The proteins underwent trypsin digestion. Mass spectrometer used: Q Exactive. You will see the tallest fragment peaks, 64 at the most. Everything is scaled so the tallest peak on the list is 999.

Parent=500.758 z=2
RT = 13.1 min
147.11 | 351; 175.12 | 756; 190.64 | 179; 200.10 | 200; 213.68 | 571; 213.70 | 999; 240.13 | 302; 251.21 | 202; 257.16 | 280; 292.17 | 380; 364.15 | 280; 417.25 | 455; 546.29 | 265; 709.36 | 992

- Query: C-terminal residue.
  It is lysine (K).

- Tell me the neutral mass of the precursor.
  From (m/z − 1.00728) × 2 we get 999.501 Da.

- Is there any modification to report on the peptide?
  No.

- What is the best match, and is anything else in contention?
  {"YKYEAAQK": "high, 99%"}

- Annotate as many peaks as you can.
  * 147.11 = y1+
* 417.25 = y4+
* 546.29 = y5+
* 709.36 = y6+
* 292.17 = b2+
* 257.16 = y2-H2O+
* 364.15 = int YEA

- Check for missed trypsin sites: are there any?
  Yes: after K2 (1 in all).

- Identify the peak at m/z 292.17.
  m/z 292.17 = b2+; the first 2 residues (YK), charge 1+.